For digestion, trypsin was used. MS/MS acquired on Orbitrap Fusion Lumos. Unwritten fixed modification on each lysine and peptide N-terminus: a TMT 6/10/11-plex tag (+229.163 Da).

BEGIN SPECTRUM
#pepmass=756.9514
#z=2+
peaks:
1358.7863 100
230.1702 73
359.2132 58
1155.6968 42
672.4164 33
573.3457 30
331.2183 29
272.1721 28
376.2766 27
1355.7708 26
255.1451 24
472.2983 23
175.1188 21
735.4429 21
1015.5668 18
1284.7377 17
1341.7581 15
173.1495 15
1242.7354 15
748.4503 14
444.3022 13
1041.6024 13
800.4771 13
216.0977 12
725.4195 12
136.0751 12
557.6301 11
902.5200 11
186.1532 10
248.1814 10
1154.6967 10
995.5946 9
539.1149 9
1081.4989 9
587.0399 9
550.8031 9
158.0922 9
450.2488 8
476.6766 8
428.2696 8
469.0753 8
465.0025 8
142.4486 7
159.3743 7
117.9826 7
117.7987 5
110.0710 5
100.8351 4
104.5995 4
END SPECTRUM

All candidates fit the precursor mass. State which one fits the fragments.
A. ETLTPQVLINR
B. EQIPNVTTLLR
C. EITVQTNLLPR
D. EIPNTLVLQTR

C, which is EITVQTNLLPR.

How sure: almost certain, 99%
Peak identities: {"y1": 175.1188, "y2": 272.1721, "y9": 1041.6024, "y10": 1154.6967, "b1": 359.2132, "b2": 472.2983, "b3": 573.3457, "b4": 672.4164, "b5": 800.4771, "b7": 1015.5668, "y1-NH3": 158.0922, "y2-NH3": 255.1451, "a1": 331.2183, "a2": 444.3022, "parent-NH3++": 748.4503, "tag ion": 230.1702}